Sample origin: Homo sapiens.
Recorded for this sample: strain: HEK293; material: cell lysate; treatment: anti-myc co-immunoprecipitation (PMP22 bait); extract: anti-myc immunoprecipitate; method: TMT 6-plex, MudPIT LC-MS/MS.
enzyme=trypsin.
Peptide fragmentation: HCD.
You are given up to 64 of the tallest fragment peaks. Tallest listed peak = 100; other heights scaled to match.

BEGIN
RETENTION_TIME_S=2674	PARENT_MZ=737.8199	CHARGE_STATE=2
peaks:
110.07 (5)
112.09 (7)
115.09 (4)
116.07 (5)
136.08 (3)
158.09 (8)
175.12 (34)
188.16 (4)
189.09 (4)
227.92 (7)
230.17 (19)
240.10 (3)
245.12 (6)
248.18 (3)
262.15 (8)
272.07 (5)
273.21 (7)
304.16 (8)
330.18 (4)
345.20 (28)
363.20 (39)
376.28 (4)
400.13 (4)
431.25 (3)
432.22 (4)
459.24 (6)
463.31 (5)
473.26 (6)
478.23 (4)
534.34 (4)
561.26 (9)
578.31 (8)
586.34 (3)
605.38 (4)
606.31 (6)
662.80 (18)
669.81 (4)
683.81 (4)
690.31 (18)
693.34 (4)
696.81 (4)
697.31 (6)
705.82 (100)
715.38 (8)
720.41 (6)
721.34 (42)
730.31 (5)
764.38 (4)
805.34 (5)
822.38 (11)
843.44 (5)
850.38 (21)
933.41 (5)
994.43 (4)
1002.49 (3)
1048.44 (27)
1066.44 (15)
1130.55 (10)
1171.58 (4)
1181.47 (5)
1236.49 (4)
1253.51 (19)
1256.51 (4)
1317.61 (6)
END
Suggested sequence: [TMT6plex]-DNFDEM[Oxidation]DTSR, 99%
Formula: C56[13C]4H92N15[15N]O25S
Calculated monoisotopic mass: 1473.6245 Da
Precursor error: +0.5 ppm
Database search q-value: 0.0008
Observed mass: 1473.625 Da
Order taken from the database: none
Explained peaks: 175.12 = y1, 262.15 = y2, 363.20 = y3, 478.23 = y4, 345.20 = b1, 459.24 = b2, 606.31 = b3, 721.34 = b4, 850.38 = b5, 158.09 = y1-NH3, 245.12 = y2-NH3, 561.26 = y5-CH4SO, 690.31 = y6-CH4SO, 805.34 = y7-CH4SO, 1066.44 = y9-CH4SO, 933.41 = b6-CH4SO, 1048.44 = b7-CH4SO, 431.25 = a2, 578.31 = a3, 693.34 = a4, 822.38 = a5, 705.82 = prec-CH4SO++, 112.09 = imm(R-NH3), 230.17 = tag ion